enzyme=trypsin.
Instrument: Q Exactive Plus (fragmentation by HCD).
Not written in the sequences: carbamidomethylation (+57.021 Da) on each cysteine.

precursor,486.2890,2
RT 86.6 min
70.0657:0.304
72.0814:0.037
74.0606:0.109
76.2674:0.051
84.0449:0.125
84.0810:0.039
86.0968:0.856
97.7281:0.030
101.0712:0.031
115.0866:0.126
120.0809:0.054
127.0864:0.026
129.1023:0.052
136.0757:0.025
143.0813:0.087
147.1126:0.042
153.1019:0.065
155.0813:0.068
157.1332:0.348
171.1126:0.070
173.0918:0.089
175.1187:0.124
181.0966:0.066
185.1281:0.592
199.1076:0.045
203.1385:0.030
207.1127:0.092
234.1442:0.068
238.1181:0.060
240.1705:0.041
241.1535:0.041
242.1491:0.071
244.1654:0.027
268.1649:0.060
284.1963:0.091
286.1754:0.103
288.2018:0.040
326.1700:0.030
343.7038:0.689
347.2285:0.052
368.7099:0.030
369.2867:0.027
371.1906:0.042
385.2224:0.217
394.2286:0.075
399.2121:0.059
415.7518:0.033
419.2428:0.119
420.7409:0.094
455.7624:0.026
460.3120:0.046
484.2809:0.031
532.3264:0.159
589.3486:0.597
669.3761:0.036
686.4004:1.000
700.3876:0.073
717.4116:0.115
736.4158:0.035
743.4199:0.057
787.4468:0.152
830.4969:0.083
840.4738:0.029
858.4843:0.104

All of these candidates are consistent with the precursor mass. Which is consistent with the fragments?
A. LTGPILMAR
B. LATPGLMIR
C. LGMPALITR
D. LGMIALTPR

Answer: B, LATPGLMIR. Matching b and y ions: 2 for A, 12 for B, 4 for C and 3 for D.

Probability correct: 0.99
Peaks accounted for:
  686.4004 y6+
  86.0968 Imm-L/I
  343.7038 y6++
  589.3486 y5+
  185.1281 b2+
  157.1332 a2+
  70.0657 Imm-P
  385.2224 y7-H2O++
  532.3264 y4+
  787.4468 y7+
  175.1187 y1+
  419.2428 y3+
  74.0606 Imm-T
  858.4843 y8+
  286.1754 b3+
  420.7409 y8-H2O++
  173.0918 internal AT
  394.2286 y7++
  171.1126 internal GL
  155.0813 internal PG
  181.0966 internal TP-H2O
  268.1649 b3-H2O+
  199.1076 internal TP
  288.2018 y2+
  669.3761 y6-NH3+
  840.4738 y8-H2O+
  127.0864 internal PG-CO